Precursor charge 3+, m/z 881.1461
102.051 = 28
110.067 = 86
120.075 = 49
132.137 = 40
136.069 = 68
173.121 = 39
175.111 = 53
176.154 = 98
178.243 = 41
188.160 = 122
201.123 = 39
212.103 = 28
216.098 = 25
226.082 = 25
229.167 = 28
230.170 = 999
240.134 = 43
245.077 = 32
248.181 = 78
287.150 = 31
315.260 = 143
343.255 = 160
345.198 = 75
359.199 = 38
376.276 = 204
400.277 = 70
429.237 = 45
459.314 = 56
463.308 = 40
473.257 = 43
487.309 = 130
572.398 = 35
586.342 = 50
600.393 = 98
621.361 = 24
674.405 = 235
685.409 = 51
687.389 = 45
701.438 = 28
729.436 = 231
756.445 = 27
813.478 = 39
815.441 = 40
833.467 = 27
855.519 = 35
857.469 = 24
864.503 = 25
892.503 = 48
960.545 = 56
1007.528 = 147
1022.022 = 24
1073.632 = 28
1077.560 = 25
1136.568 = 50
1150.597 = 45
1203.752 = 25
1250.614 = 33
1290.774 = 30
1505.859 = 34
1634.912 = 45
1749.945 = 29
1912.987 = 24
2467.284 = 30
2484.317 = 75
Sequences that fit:
1) [TMT6plex]-LGSLEYDENTSIIFRPNSK[TMT6plex] [confident, 99%]
Error: -0.0 ppm
Protein: Protein virilizer homolog (VIRMA, Q69YN4)
Precursor neutral mass: 2640.416 Da
Order taken from the database: I12-R15, P16-N17
Annotated peaks: 376.276: y1, 463.308: y2, 674.405: y4, 1203.752: y8, 1290.774: y9, 1505.859: y11, 1634.912: y12, 1749.945: y13, 1912.987: y14, 343.255: b1, 400.277: b2, 487.309: b3, 600.393: b4, 729.436: b5, 892.503: b6, 1007.528: b7, 1136.568: b8, 1250.614: b9, 813.478: y5-NH3, 960.545: y6-NH3, 1073.632: y7-NH3, 315.260: a1, 459.314: a3, 572.398: a4, 701.438: a5, 864.503: a6, 201.123: int SL, 212.103: int PN, 216.098: int NT, 245.077: int DE, 230.170: cleaved tag

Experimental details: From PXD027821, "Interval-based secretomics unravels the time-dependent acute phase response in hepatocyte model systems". Sample origin: Homo sapiens. The proteins underwent trypsin digestion. The peptides were measured on Q Exactive.